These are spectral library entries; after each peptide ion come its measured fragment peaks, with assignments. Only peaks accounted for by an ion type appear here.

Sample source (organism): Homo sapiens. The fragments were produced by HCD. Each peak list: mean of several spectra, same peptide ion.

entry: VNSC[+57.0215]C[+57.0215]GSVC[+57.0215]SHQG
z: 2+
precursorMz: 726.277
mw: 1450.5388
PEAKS
110.072 = 8 imm H | 133.043 = 44 imm C(cam) | 186.123 = 10 a2 | 197.092 = 28 b2-NH3 | 202.083 = 14 internal NS
214.119 = 71 b2 | 248.071 = 32 internal SC[+57.0215] | 283.140 = 10 b3-H2O | 301.151 = 59 b3 | 341.157 = 39 y3
428.189 = 36 y4 | 576.206 = 15 y10++ | 588.221 = 89 y5 | 687.289 = 32 y6 | 756.307 = 13 y7-H2O
831.343 = 100 y8 | 974.346 = 15 y9-NH3 | 991.373 = 83 y9 | 1151.404 = 26 y10 | 1238.436 = 52 y11
END
Match probability: 0.99

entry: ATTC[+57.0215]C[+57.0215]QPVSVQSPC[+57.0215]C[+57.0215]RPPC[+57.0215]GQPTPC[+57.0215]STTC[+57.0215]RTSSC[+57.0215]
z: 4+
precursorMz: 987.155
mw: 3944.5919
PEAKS
101.072 = 9 imm Q | 133.044 = 25 imm C(cam) | 159.114 = 10 internal VS-CO | 169.135 = 13 internal PV-CO | 171.114 = 19 internal PT-CO
179.049 = 23 y1 | 187.109 = 13 internal VS | 197.127 = 4 internal PV | 198.087 = 4 internal QS-H2O | 199.109 = 14 internal PT
216.099 = 8 internal QS | 228.133 = 8 internal VQ | 230.097 = 9 internal PC[+57.0215]-CO | 256.130 = 6 b3-H2O | 258.092 = 17 internal PC[+57.0215]
262.087 = 7 internal TC[+57.0215] | 266.082 = 16 y2 | 266.151 = 10 internal PVS-H2O | 284.161 = 5 internal PVS | 289.098 = 11 internal C[+57.0215]Q
315.168 = 10 internal SVQ | 321.070 = 6 internal C[+57.0215]C[+57.0215] | 434.172 = 5 b4 | 449.129 = 14 internal C[+57.0215]C[+57.0215]Q | 511.290 = 10 internal PVSVQ
550.177 = 10 internal TC[+57.0215]C[+57.0215]Q | 594.203 = 5 b5 | 598.323 = 10 internal PVSVQS | 649.751 = 4 y11-H2O++ | 658.758 = 96 y11++
704.252 = 17 b6-H2O | 722.261 = 47 b6 | 748.805 = 6 y13-H2O++ | 757.808 = 21 y13++ | 770.294 = 11 y6
871.344 = 19 y7 | 900.372 = 6 b8-H2O | 918.385 = 20 b8 | 972.390 = 10 y8 | 1005.414 = 7 b9
1027.422 = 4 y18++ | 1059.425 = 28 y9 | 1086.467 = 4 b10-H2O | 1219.451 = 8 y10 | 1305.519 = 5 y22-NH3++
1314.025 = 23 y22++ | 1316.509 = 100 y11 | 1357.536 = 10 y23++ | 1514.618 = 8 y13 | 1515.620 = 9 y13 M+1
END
Match probability: 0.99

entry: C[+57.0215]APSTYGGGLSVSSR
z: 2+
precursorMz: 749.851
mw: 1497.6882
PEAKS
133.042 = 7 a1 | 136.075 = 45 imm Y | 157.096 = 8 internal PS-CO | 158.092 = 5 y1-NH3 | 167.081 = 8 internal PS-H2O
175.119 = 22 y1 | 185.092 = 10 internal PS | 204.079 = 32 a2 | 232.074 = 13 b2 | 237.122 = 5 internal TY-CO
265.118 = 3 internal TY | 268.129 = 19 internal PST-H2O | 285.156 = 3 internal GGGL | 286.139 = 5 internal PST | 329.127 = 4 b3
332.155 = 2 y3-NH3 | 349.183 = 12 y3 | 409.172 = 3 internal STYG | 448.251 = 3 y4 | 533.270 = 4 y11-H2O++
535.285 = 19 y5 | 634.318 = 14 y13++ | 648.368 = 5 y6 | 705.391 = 9 y7 | 762.411 = 28 y8
819.432 = 100 y9 | 982.494 = 56 y10 | 1065.531 = 3 y11-H2O | 1083.538 = 38 y11 | 1152.567 = 3 y12-H2O
1170.575 = 42 y12 | 1249.616 = 5 y13-H2O | 1250.613 = 6 y13-H2O M+1 | 1267.626 = 81 y13
END
Match probability: 0.99